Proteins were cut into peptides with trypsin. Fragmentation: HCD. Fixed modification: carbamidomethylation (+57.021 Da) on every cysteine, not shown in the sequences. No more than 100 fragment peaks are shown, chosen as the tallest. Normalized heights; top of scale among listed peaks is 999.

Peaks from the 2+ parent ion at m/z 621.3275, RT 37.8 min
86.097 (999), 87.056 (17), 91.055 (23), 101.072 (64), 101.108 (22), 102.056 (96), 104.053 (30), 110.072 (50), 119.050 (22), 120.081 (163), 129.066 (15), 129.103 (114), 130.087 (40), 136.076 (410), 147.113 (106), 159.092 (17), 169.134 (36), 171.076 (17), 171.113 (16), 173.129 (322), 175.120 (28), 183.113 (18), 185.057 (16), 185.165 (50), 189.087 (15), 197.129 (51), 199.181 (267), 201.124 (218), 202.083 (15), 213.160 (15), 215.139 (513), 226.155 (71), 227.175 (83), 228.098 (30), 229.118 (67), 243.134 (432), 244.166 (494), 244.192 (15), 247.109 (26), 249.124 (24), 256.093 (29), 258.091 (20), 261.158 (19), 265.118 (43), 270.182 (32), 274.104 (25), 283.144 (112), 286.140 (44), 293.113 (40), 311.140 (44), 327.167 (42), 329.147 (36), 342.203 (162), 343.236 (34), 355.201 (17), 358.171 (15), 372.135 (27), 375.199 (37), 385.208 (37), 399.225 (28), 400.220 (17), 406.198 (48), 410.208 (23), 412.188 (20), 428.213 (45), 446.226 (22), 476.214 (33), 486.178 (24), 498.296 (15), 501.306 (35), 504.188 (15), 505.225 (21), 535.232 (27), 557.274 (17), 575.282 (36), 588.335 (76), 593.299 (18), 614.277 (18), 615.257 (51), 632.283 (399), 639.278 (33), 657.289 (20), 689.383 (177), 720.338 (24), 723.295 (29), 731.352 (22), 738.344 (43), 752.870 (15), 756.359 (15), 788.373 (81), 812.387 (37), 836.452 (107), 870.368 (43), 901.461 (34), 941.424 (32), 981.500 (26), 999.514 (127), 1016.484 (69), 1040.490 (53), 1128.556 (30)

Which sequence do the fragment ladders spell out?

Neutral precursor mass: 1240.640 Da, from m/z 621.3275 at charge 2+.

The y-ion series, read from the C-terminus, with a start of 19.018 (water plus a proton):
y1 147.113: +128.095 = K
y2 244.166: +97.053 = P
y3 343.236: +99.070 = V
y5 501.306: +158.070 = a gap consistent with A + S, or G + T
y6 588.335: +87.029 = S
y7 689.383: +101.048 = T
y8 836.452: +147.069 = F
y9 999.514: +163.062 = Y
y10 1128.556: +129.042 = E
Between the last y ion and the whole peptide (MH+): 113.09 = L/I

Series: b; read from: N-terminus; start: a proton (1.007):
b2 243.134: +242.127 = a gap consistent with E + L/I, or K + N
b3 406.198: +163.064 = Y

That gives LEYFTS{158.070}VPK; these steps do not settle the rest. Each L may be isoleucine.

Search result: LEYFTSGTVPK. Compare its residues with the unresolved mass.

GT weighs 158.069, for the gap of 158.070.
Total: 1240.634 Da calculated, 1240.640 Da from the precursor.

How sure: 0.99
Matched peaks: imm(L/I) 86.097, imm(K) 101.108, imm(E) 102.056, imm(F) 120.081, y(1)-H2O 129.103, y(1)-NH3 130.087, imm(Y) 136.076, y(1) 147.113, int. VP-CO 169.134, int. TS-H2O 171.076, int. TV-CO 173.129, int. TV-H2O 183.113, int. TS 189.087, int. VP 197.129, int. TV 201.124, a(2) 215.139, y(2)-H2O 226.155, b(2) 243.134, y(2) 244.166, int. FT 249.124, int. EY-CO 265.118, int. YF-CO 283.144, int. EY 293.113, int. YF 311.140, y(3) 343.236, b(3) 406.198, int. YFT 412.188, y(5) 501.306, y(6) 588.335, y(7) 689.383, y(8) 836.452, y(9)-H2O 981.500, y(9) 999.514, y(10) 1128.556
Likely co-fragmented peptide: LIDIGVPCNNK (2+), giving b(2) 227.175, y(2) 261.158, b(3) 342.203, y(3) 375.199, y(4) 535.232, y(5) 632.283, y(6) 731.352, y(7) 788.373, y(8) 901.461, y(9) 1016.484